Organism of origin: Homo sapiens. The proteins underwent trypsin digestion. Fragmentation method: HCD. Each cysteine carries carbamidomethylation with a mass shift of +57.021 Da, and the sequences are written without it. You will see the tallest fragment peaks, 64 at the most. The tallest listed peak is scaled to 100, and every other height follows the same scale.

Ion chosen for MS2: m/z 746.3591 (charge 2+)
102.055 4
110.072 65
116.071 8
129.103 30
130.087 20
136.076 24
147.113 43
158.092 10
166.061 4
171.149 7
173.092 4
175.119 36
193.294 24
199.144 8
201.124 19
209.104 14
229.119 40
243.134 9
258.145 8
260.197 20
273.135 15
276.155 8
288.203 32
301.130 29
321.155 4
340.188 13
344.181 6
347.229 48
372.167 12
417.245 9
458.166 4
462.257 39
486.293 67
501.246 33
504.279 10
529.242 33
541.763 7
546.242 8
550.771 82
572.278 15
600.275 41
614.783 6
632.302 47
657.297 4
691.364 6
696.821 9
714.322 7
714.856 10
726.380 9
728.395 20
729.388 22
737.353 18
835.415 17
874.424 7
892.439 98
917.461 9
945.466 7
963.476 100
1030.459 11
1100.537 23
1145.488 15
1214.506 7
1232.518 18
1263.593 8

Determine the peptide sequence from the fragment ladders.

Precursor m/z 746.3591 at 2+ works out to 1490.704 Da neutral mass.

Stepping through the y ions from the C-terminus, beginning from water plus a proton (19.018):
y1 147.113: +128.095 = K
y2 260.197: +113.084 = L/I
y3 347.229: +87.032 = S
y4 462.257: +115.028 = a gap consistent with D
y6 691.364: +229.107 = a gap that may be Q + T (this step gives no order)
y8 835.415: +144.051 = a gap that may be G + S (this step gives no order)
y9 892.439: +57.024 = G
y10 963.476: +71.037 = A
y11 1100.537: +137.061 = H
y12 1263.593: +163.056 = Y
Beyond the last y ion, up to the whole peptide (MH+): 228.12 = a gap that may be D + L/I, or E + V (this step gives no order)

The b-ion series, read from the N-terminus, with a start of 1.007 (one proton):
b2 229.119: +228.112 = a gap that may be D + L/I, or E + V, or M + P (this step gives no order)
b4 529.242: +300.123 = a gap that may be H + Y, or N + W (this step gives no order)
b5 600.275: +71.033 = A
b6 657.297: +57.022 = G
b7 714.322: +57.025 = G
b ion 1030.459: +316.137 = a gap that may be C(+57.02) + R (this step gives no order)
b ion 1145.488: +115.029 = a gap consistent with D
b ion 1232.518: +87.030 = S
Gap between the last b ion and the whole peptide (MH+, less water): 241.18 = a gap that may be K + L/I (this step gives no order)

Joining the ladders at b 714.322 and y 691.364: 87.03 = S

Combined: <gap 228.112>YHAGGS<gap 229.107><gap 115.029>SLK. These steps give only the mass of each gap. I and L are not distinguished.

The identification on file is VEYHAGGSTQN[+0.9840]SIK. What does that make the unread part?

- VE: calculated 228.111, observed 228.112
- TQ: calculated 229.106, observed 229.107
- N[+0.9840]: calculated 115.027, observed 115.029
Total: 1490.700 Da calculated, 1490.704 Da from the precursor.

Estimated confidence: 99%
Assignments: 147.113 [y1]; 260.197 [y2]; 347.229 [y3]; 462.257 [y4]; 691.364 [y6]; 835.415 [y8]; 892.439 [y9]; 963.476 [y10]; 1100.537 [y11]; 550.771 [y11 2+]; 1263.593 [y12]; 632.302 [y12 2+]; 696.821 [y13 2+]; 229.119 [b2]; 529.242 [b4]; 600.275 [b5]; 657.297 [b6]; 714.322 [b7]; 1030.459 [b10]; 1145.488 [b11]; 1232.518 [b12]; 129.103 [y1-H2O]; 130.087 [y1-NH3]; 874.424 [y9-H2O]; 945.466 [y10-H2O]; 541.763 [y11-H2O 2+]; 1214.506 [b12-H2O]; 201.124 [a2]; 501.246 [a4]; 737.353 [precursor-H2O 2+]; 209.104 [int. HA]; 273.135 [int. YH-CO]; 301.130 [int. YH]; 372.167 [int. YHA]; 102.055 [E immonium]; 110.072 [H immonium]; 136.076 [Y immonium]